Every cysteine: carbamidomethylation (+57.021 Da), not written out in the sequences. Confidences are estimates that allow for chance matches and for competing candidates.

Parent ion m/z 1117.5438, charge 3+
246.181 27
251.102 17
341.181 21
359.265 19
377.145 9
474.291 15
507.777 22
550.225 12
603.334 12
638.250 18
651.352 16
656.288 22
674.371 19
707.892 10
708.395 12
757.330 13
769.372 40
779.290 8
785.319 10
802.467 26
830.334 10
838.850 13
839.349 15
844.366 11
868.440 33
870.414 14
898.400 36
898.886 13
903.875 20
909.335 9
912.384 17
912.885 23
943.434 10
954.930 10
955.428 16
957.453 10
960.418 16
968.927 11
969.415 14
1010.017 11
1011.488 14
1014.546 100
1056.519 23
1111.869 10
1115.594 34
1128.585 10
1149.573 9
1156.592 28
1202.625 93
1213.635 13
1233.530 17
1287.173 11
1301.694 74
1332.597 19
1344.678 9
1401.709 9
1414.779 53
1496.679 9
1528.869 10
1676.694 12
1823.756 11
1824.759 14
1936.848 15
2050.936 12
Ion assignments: y2 (246.18), b2 (251.10), internal PDK (341.18), y3 (359.27), internal NDF (377.15), y4 (474.29), y9²⁺ (507.78), b5 (550.23), y5 (603.33), y12²⁺ (651.35), internal PDKAED (656.29), y6 (674.37), y13²⁺ (707.89), y13²⁺ M+1 (708.40), b7 (779.29), y7 (802.47), b16-NH3²⁺ (830.33), b16²⁺ (838.85), b16²⁺ M+1 (839.35), b17-NH3²⁺ (903.88), b8-NH3 (909.34), b17²⁺ (912.38), b17²⁺ M+1 (912.89), b18-NH3²⁺ (960.42), b18²⁺ (968.93), y19²⁺ (1010.02), y9 (1014.55), prec-NH3³⁺ (1111.87), y10 (1115.59), y22²⁺ (1156.59), y11 (1202.63), b11 (1233.53), y12 (1301.69), b12 (1332.60), y13 (1414.78), b28²⁺ (1496.68), b16 (1676.69), b17 (1823.76), b17 M+1 (1824.76), b18 (1936.85)
Rank 1: SYGNQNDFIGHVGGDDFIIVSTPDKAEDIVK, 99%
Mods: none
Elemental formula: C148H224N38O51
Calculated monoisotopic mass: 3349.6103 Da
Precursor mass error: -0.2 ppm
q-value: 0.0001
Observed mass: 3349.610 Da
Order not fixed by the main ion series: S1-Y2, G3-Q5, N6-D7, F8-I9, G10-H11, G13-D16, P23-D24, V30-K31

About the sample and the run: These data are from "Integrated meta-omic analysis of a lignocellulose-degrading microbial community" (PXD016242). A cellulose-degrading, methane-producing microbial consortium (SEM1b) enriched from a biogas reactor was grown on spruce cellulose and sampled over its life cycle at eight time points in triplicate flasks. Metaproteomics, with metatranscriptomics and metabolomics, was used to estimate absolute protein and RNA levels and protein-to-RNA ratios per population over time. Protein cleavage by trypsin. Instrument: Q Exactive, HCD.